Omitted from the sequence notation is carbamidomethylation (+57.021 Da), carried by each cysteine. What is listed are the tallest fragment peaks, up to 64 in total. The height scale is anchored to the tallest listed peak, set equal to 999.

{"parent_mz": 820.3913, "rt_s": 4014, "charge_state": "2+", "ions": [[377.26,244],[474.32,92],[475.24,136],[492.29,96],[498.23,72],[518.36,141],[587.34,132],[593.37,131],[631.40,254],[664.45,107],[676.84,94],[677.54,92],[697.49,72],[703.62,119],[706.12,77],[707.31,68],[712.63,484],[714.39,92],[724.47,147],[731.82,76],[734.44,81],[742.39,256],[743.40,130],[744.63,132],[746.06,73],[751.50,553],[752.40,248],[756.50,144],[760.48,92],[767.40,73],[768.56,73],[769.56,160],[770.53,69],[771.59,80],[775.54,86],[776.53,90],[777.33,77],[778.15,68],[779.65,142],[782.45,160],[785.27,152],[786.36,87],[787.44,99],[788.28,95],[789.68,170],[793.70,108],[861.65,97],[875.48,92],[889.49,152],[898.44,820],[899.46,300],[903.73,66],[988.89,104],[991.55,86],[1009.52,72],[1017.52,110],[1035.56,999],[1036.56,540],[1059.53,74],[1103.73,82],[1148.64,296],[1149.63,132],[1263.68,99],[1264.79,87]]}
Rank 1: SEAGFLHFSATDTTR 99%
Molecular formula: C71H106N20O25; Monoisotopic mass: 1638.7638 Da; Error: +2.6 ppm; Explained intensity: 62%; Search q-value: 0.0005; From protein: DNA polymerase III, beta chain (dnaN, Q602E8); Neutral mass: 1638.768 Da; Residues whose order the peaks leave open: S1-E2, A3-L6, T11-D12, T13-R15
Annotation: y3 = 377.26, y4-H2O or b5-H2O = 474.32, y4-NH3 or b5-NH3 = 475.24, b5 or y4 = 492.29, y9²⁺ = 518.36, b6-H2O = 587.34, y5 = 593.37, y6 = 664.45, y13²⁺ = 712.63, a7 = 714.39, b7-H2O or b14-H2O²⁺ = 724.47, y7-NH3 = 734.44, b7 = 742.39, b7 M+1 = 743.40, y7 = 751.50, y7 M+1 = 752.40, b8 = 889.49, y8 = 898.44, y8 M+1 = 899.46, y9-H2O = 1017.52, y9 = 1035.56, y9 M+1 = 1036.56, y10 or b11 = 1148.64, b12 = 1263.68, b12 M+1 = 1264.79

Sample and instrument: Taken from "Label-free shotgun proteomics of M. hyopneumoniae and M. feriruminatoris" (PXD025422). Species listed for the study: Mesomycoplasma hyopneumoniae 232 and Mycoplasma feriruminatoris. Sample details: strain: 232; material: cells; medium: Hayflick medium without glucose with 0.5% sodium pyruvate; time: 48 h growth. Cleaved with trypsin. Peptides were fragmented with CID and the spectra were recorded on LTQ Orbitrap Velos. Low-resolution MS/MS; allow 0.5 m/z on fragment masses.